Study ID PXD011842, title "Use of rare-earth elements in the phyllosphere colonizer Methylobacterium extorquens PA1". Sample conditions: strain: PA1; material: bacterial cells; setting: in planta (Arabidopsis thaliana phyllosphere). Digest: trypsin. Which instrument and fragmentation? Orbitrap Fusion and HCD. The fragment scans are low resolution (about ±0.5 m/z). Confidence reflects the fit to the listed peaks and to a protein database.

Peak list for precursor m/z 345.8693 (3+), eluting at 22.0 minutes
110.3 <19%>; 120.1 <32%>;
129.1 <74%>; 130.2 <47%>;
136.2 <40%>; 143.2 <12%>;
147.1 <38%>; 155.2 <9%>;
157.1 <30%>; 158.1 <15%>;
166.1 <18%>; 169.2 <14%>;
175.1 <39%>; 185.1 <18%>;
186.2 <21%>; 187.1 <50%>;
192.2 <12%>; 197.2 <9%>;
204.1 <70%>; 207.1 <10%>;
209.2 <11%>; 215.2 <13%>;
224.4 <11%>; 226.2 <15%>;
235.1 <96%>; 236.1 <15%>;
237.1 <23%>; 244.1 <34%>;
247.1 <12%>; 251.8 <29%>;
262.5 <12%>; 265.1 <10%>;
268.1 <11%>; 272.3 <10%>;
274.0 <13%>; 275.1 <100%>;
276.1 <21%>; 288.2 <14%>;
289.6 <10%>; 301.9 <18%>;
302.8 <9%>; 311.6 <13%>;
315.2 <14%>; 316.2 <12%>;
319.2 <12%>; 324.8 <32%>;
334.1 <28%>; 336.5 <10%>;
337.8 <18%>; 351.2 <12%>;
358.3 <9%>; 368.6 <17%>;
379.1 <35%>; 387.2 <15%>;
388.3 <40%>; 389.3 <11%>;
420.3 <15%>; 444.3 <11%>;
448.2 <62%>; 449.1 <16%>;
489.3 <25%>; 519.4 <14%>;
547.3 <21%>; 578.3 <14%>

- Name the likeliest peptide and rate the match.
  PHVNVTIAGK 99%

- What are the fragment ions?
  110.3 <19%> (none); 120.1 <32%> (none);
129.1 <74%> (none); 130.2 <47%> (none);
136.2 <40%> (none); 143.2 <12%> (none);
147.1 <38%> (y1); 155.2 <9%> (none);
157.1 <30%> (none); 158.1 <15%> (none);
166.1 <18%> (none); 169.2 <14%> (none);
175.1 <39%> (none); 185.1 <18%> (none);
186.2 <21%> (none); 187.1 <50%> (none);
192.2 <12%> (none); 197.2 <9%> (none);
204.1 <70%> (y2); 207.1 <10%> (a2);
209.2 <11%> (none); 215.2 <13%> (none);
224.4 <11%> (none); 226.2 <15%> (none);
235.1 <96%> (b2); 236.1 <15%> (none);
237.1 <23%> (none); 244.1 <34%> (none);
247.1 <12%> (none); 251.8 <29%> (none);
262.5 <12%> (none); 265.1 <10%> (none);
268.1 <11%> (none); 272.3 <10%> (none);
274.0 <13%> (none); 275.1 <100%> (y3);
276.1 <21%> (none); 288.2 <14%> (none);
289.6 <10%> (none); 301.9 <18%> (none);
302.8 <9%> (none); 311.6 <13%> (none);
315.2 <14%> (none); 316.2 <12%> (none);
319.2 <12%> (none); 324.8 <32%> (b6++);
334.1 <28%> (b3); 336.5 <10%> (none);
337.8 <18%> (none); 351.2 <12%> (none);
358.3 <9%> (none); 368.6 <17%> (none);
379.1 <35%> (none); 387.2 <15%> (none);
388.3 <40%> (y4); 389.3 <11%> (y4 M+1);
420.3 <15%> (none); 444.3 <11%> (none);
448.2 <62%> (b4); 449.1 <16%> (b4 M+1);
489.3 <25%> (y5); 519.4 <14%> (none);
547.3 <21%> (b5); 578.3 <14%> (none)